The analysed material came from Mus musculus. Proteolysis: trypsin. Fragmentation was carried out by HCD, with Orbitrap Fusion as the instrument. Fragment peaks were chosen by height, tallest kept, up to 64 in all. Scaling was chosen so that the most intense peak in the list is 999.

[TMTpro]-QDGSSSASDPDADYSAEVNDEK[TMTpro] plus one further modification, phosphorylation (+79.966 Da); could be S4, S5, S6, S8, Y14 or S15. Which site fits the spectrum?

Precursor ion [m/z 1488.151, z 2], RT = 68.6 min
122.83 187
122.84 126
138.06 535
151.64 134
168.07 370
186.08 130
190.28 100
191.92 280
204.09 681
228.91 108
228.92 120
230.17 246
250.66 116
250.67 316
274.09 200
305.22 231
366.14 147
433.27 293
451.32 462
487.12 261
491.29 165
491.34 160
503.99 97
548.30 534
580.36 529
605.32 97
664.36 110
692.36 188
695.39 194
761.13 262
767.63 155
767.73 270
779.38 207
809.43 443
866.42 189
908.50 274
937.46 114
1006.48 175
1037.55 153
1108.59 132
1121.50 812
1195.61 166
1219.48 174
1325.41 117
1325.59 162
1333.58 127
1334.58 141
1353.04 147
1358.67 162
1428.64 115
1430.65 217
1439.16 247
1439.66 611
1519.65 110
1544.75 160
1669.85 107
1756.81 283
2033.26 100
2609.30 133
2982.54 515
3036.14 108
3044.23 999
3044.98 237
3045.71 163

The modified site is S8, giving [TMTpro]-QDGSSSAS[Phospho]DPDADYSAEVNDEK[TMTpro]. ion(s): b6 at 866.42 and b7 at 937.46 | fits: S8 | does not fit: S6. Ion(s) b5 at 779.38, b6 at 866.42 and b7 at 937.46: match for S8, no match for S5. There is a fit between b4 at 692.36, b5 at 779.38 and b6 at 866.42 and S8, and none between b4 at 692.36, b5 at 779.38 and b6 at 866.42 and S4.

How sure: high
Fragment matches:
| m/z | ion |
|---|---|
| 451.32 | y1 |
| 580.36 | y2 |
| 695.39 | y3 |
| 809.43 | y4 |
| 908.50 | y5 |
| 1037.55 | y6 |
| 1108.59 | y7 |
| 1195.61 | y8 |
| 1358.67 | y9 |
| 1544.75 | y11 |
| 1756.81 | y13 |
| 433.27 | b1 |
| 548.30 | b2 |
| 605.32 | b3 |
| 692.36 | b4 |
| 779.38 | b5 |
| 866.42 | b6 |
| 937.46 | b7 |
| 1219.48 | b9 |
| 1006.48 | b8-98 |
| 1121.50 | b9-98 |
| 1333.58 | b11-98 |
| 1519.65 | b13-98 |
| 664.36 | a4 |
| 1439.16 | parent-98^2 |
| 305.22 | intact tag |
| 1334.58 | b11-98 iso1 |
| 1439.66 | parent-98^2 iso1 |